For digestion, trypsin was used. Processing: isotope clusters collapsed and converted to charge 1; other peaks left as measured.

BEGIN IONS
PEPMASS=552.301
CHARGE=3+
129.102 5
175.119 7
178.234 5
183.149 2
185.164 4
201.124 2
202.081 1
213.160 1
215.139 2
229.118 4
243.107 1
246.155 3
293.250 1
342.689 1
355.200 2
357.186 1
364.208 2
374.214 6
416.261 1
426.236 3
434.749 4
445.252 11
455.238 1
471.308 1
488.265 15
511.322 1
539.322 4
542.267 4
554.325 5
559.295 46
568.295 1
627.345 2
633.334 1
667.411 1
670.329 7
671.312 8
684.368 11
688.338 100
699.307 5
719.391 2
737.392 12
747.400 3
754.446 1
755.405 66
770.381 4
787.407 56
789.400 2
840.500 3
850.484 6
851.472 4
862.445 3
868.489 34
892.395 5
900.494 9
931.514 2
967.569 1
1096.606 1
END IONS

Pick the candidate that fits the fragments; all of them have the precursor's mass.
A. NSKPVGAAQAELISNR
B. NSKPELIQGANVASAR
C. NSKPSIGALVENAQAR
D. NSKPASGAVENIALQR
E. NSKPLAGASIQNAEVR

Best fit: C
Number of matched b and y ions: 2 for A, 3 for B, 17 for C, 4 for D and 2 for E.

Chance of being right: 99%
Peak annotations: 175.12 -> y1 | 246.16 -> y2 | 374.21 -> y3 | 445.25 -> y4 | 559.30 -> y5 | 688.34 -> y6 | 787.41 -> y7 | 900.49 -> y8 | 202.08 -> b2 | 627.35 -> b6 | 684.37 -> b7 | 342.69 -> b7²⁺ | 755.41 -> b8 | 868.49 -> b9 | 434.75 -> b9²⁺ | 967.57 -> b10 | 1096.61 -> b11 | 357.19 -> y3-NH3 | 542.27 -> y5-NH3 | 670.33 -> y6-H2O | 671.31 -> y6-NH3 | 770.38 -> y7-NH3 | 737.39 -> b8-H2O | 850.48 -> b9-H2O | 851.47 -> b9-NH3 | 426.24 -> b9-NH3²⁺ | 840.50 -> a9 | 185.16 -> int(LV-CO) | 201.12 -> int(SI) | 213.16 -> int(LV) | 229.12 -> int(VE) | 355.20 -> int(PSIG) | 539.32 -> int(PSIGAL)